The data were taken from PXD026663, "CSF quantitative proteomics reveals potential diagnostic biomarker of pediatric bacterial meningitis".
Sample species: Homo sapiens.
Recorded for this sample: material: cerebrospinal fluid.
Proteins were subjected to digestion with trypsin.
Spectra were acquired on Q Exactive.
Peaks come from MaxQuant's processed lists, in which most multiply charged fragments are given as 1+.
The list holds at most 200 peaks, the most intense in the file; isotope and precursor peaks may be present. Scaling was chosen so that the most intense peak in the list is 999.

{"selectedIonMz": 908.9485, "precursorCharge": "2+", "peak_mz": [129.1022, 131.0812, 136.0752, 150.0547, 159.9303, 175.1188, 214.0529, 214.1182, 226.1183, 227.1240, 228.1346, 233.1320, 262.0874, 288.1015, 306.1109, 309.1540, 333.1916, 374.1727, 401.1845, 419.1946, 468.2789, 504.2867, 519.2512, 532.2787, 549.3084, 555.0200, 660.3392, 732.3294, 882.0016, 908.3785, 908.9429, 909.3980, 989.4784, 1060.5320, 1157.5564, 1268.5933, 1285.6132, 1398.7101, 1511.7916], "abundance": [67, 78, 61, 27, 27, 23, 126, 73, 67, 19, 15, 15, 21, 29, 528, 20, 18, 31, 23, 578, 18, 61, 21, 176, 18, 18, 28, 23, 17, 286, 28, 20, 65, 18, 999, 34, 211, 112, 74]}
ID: [+57.0215]-TM[+15.9949]LLQPAGSLGSYSYR (toss-up)
Observed mass: 1815.882 Da
Fragment assignments: 175.1188 y1; 732.3294 y6; 1157.5564 y11; 1285.6132 y12; 1398.7101 y13; 1511.7916 y14; 306.1109 b2; 419.1946 b3; 532.2787 b4; 660.3392 b5; 1268.5933 y12-17; 288.1015 b2-18; 401.1845 b3-18; 468.2789 b4-64; 131.0812 a1; 504.2867 a4; 908.9429 precursor(2+); 226.1183 int(QP); 136.0752 immonium Y; 227.1240 int(QP) isotope